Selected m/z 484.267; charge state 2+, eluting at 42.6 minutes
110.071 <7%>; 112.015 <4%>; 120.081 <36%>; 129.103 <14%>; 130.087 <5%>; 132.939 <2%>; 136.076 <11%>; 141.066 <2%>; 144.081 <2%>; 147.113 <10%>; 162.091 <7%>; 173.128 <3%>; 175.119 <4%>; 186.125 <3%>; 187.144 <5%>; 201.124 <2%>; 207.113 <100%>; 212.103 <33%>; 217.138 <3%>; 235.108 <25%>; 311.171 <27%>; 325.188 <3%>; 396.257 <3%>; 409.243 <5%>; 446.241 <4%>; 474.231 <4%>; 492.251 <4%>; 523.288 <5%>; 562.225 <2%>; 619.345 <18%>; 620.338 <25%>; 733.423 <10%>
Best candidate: SFLPNVYK (confidence 0.99)
Mods: none
Molecular formula: C47H70N10O12
Monoisotopic mass: 966.5175 Da
Cleavages seen: 5 of 7
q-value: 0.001
Measured neutral mass: 966.519 Da
Peak labels:
120.081,imm F
129.103,y1-H2O
130.087,y1-NH3
136.076,imm Y
147.113,y1
207.113,a2
212.103,internal PN
235.108,b2
311.171,internal PNV
325.188,internal LPN
409.243,y3
474.231,internal PNVY
523.288,y4
620.338,y5
733.423,y6

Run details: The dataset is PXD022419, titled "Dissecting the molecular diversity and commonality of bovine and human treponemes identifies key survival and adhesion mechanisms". Experimental condition: organism: Treponema pedis; material: cell pellet. The protease used was trypsin. Source instrument: Q Exactive.